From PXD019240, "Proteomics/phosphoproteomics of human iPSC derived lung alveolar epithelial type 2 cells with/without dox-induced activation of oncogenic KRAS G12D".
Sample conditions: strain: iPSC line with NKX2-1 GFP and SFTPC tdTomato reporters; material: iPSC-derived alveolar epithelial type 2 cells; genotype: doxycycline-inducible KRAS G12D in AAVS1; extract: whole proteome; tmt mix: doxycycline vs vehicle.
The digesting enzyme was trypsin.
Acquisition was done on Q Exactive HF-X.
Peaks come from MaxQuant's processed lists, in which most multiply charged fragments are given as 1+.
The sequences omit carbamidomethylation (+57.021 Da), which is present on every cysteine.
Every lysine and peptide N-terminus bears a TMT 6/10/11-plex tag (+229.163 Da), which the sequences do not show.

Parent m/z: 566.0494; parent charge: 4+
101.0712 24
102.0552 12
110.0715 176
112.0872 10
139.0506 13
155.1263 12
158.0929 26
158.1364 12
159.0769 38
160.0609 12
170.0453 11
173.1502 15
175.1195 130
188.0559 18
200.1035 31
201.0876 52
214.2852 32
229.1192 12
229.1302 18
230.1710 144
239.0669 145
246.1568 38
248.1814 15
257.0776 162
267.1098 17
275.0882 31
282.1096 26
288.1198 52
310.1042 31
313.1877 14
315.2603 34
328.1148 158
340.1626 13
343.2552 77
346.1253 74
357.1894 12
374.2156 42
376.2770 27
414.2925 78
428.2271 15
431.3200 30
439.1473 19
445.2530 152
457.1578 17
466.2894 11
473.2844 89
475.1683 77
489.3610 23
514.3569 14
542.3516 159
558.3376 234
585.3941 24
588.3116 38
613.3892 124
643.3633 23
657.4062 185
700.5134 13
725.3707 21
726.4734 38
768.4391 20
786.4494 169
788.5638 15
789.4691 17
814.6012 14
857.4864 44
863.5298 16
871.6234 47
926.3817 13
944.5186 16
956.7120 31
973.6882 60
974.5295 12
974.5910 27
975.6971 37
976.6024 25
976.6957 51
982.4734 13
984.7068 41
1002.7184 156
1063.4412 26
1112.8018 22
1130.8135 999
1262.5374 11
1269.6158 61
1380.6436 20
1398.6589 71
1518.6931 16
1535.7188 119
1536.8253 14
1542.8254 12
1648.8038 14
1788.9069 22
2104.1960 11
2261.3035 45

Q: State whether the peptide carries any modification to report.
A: No modifications to list.

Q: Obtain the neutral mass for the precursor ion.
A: (m/z − 1.00728) × 4 = 2260.168 Da.

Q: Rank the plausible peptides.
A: LAQALHEMREQHDAQVR (high, 99%)

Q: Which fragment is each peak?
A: y1 (175.12), y4 (473.28), y5 (588.31), y6 (725.37), y8 (982.47), y10 (1269.62), y11 (1398.66), y12 (1535.72), y13 (1648.80), b1 (343.26), b2 (414.29), b3 (542.35), b4 (613.39), b5 (726.47), b6 (863.53), b11 (1536.83), b13 (1788.91), y1-NH3 (158.09), y11-H2O (1380.64), y12-NH3 (1518.69), a1 (315.26), a3 (514.36), a4 (585.39), internal-QAL (313.19), Q immonium (101.07), E immonium (102.06), H immonium (110.07), R-NH3 immonium (112.09), intact tag (230.17)

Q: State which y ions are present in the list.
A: y1, y4, y5, y6, y8, y10, y11, y12 and y13.

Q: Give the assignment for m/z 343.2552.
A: m/z 343.2552 represents b1, namely the first residue (L), charge 1+.